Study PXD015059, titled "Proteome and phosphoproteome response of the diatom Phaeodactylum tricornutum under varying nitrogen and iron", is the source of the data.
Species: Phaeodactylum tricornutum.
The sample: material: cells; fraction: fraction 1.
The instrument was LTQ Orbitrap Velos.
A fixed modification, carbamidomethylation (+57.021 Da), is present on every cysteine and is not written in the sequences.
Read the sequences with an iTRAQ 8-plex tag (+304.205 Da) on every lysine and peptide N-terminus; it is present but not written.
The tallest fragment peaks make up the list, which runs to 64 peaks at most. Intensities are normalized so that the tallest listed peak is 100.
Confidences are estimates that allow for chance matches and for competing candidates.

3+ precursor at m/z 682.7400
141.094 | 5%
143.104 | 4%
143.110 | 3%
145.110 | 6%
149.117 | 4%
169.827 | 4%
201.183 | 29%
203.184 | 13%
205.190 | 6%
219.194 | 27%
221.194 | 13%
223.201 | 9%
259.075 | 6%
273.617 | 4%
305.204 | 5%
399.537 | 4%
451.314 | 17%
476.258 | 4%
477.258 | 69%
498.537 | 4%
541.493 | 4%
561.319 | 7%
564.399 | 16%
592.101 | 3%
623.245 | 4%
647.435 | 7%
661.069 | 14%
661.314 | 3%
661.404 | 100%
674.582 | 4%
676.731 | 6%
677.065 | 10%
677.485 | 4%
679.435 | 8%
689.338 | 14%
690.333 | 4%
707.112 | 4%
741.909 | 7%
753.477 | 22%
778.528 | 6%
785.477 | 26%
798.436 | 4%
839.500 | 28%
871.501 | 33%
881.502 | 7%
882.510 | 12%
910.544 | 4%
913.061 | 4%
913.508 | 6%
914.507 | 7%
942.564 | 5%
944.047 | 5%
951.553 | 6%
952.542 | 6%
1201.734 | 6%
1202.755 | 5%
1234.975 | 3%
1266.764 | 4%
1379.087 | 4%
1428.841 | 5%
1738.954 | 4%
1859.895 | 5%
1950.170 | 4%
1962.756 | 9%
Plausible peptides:
- GDPDKM(+15.99)TIIK (confidence 0.99)
Calculated mass: 2045.1959 Da
Matched intensity: 47%
Cleavages seen: 7 of 9
Observed mass: 2045.198 Da
Residues whose order the peaks leave open: G1-D2, P3-D4
Peak assignments: y1 at 451.314, b2 at 477.258, b5 2+ at 561.319, y2 at 564.399, y6-CH4SO 2+ at 647.435, precursor-CH4SO 3+ at 661.404, precursor-H2O 3+ at 676.731, precursor-NH3 3+ at 677.065, y3 at 677.485, y6 2+ at 679.435, b4 at 689.338, b4 iso1 at 690.333, b8 2+ at 741.909, y8-CH4SO 2+ at 753.477, y4 at 778.528, y8 2+ at 785.477, b9 2+ at 798.436